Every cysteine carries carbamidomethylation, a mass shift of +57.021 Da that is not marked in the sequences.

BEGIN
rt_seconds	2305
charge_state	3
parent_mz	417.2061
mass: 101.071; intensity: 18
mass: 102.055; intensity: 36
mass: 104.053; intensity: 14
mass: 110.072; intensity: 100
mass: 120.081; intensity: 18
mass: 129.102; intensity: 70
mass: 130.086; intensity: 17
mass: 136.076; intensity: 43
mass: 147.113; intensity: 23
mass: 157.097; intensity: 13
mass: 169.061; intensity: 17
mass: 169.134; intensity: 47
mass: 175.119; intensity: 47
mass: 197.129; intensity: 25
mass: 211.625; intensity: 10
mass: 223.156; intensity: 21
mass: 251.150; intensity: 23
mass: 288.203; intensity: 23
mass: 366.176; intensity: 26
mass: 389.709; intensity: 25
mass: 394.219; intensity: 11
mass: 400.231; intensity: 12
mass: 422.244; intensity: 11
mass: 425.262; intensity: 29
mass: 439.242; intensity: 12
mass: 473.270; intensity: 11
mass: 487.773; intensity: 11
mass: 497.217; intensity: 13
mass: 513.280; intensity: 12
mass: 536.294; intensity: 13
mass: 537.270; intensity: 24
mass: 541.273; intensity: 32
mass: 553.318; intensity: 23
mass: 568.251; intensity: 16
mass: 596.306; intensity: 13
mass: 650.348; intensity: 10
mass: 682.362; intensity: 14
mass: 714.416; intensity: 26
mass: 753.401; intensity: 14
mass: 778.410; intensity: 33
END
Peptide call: HLDMAEQHLR (firm, 99%)
Modifications: none; Intensity explained: 45%; Bond coverage: 8 of 9; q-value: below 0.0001; Residues whose order the peaks leave open: H1-L2
Peak identities: 101.071: Q immonium | 102.055: E immonium | 104.053: M immonium | 110.072: H immonium | 175.119: y1+ | 223.156: a2+ | 251.150: b2+ | 288.203: y2+ | 366.176: b3+ | 425.262: y3+ | 497.217: b4+ | 536.294: y4-NH3+ | 553.318: y4+ | 568.251: b5+ | 682.362: y5+ | 753.401: y6+

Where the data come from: The sample material stems from Dreissena rostriformis bugensis. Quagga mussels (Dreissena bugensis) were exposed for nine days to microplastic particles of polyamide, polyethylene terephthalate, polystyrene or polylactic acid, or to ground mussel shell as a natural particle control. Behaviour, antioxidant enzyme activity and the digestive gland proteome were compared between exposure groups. The sample: material: digestive gland. For digestion, trypsin was used. Run on Q Exactive HF-X.